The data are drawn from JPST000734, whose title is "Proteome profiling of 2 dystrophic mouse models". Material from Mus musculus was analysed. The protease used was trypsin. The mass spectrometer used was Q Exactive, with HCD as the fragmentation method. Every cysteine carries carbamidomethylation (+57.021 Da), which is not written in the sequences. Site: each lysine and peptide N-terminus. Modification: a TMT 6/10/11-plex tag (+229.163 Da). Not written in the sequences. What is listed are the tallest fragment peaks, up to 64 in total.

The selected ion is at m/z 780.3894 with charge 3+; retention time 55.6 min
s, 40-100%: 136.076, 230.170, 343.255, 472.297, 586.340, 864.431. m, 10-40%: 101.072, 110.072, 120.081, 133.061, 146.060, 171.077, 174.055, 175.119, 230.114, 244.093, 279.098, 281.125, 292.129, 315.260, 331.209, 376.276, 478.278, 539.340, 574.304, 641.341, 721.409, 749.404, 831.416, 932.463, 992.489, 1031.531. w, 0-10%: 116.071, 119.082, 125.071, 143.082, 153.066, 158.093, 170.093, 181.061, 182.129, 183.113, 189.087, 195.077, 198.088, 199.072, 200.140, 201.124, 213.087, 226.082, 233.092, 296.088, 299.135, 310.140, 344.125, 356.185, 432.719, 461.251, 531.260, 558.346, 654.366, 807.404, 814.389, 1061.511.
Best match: IENYDQSTQVTW[Trp->Kynurenin]YFGVR - probable
PTMs: oxidation to kynurenine on W12
Chemical formula: C103[13C]4H156N25[15N]O33
Mass error: +1.3 ppm
Intensity explained: 76%
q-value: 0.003
Precursor neutral mass: 2338.146 Da
Order not fixed by the main ion series: S7-Q9, G15-V16
Matched peaks: Imm-Q (101.072), Imm-F (120.081), Imm-Y (136.076), y1-NH3 (158.093), int ST-H2O (171.077), y1 (175.119), int VT-H2O (183.113), int ST (189.087), int VT (201.124), int EN-H2O (226.082), int TQ (230.114), cleaved tag (230.170), int EN (244.093), int YD (279.098), int TW[Trp->Kynurenin] (292.129), a1 (315.260), y3 (331.209), b1 (343.255), y4-NH3 (461.251), b2 (472.297), y4 (478.278), a3 (558.346), b3 (586.340), y5 (641.341), a4 (721.409), b4 (749.404), y6-NH3 (814.389), y6 (831.416), b5 (864.431), y7 (932.463), b6 (992.489), y8 (1031.531), b7-H2O (1061.511)